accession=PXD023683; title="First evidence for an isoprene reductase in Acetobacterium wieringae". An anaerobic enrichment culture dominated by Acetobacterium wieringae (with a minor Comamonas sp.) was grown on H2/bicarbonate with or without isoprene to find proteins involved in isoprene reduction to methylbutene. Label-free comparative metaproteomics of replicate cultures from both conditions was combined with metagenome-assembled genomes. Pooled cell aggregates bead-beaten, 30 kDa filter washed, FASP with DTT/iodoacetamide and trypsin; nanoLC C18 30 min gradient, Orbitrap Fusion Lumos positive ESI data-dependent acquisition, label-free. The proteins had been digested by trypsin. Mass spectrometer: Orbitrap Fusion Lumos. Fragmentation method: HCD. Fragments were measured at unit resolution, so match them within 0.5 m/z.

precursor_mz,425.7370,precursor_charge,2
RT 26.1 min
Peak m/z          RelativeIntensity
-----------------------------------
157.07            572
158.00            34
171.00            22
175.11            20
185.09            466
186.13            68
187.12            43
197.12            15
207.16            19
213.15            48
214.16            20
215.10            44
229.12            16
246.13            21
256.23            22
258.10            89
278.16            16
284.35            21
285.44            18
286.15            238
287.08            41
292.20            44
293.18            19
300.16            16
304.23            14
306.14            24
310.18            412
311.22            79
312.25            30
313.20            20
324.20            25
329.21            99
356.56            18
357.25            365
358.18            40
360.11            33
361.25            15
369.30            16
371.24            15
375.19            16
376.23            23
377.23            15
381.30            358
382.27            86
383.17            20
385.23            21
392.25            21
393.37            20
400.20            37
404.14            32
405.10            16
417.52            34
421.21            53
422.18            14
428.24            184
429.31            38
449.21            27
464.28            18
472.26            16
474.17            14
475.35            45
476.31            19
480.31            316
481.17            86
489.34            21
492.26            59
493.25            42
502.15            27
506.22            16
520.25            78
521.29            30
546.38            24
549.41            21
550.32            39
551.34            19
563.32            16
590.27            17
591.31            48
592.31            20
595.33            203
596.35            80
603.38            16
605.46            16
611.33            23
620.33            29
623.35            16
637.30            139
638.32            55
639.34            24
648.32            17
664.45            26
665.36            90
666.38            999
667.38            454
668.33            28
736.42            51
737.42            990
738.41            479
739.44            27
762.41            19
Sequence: LAADVAYK (confidence 0.99)
Formula: C39H63N9O12
Share of listed intensity explained: 62%
Bond coverage: 6 of 7
Residues whose order the peaks leave open: Y7-K8
Identified fragments: 157.07 is a2; 185.09 is b2; 256.23 is b3; 292.20 is y2-H2O; 310.18 is y2; 381.30 is y3; 382.27 is y3 isotope; 480.31 is y4; 481.17 is y4 isotope; 595.33 is y5; 596.35 is y5 isotope; 666.38 is y6; 667.38 is y6 isotope; 737.42 is y7; 738.41 is y7 isotope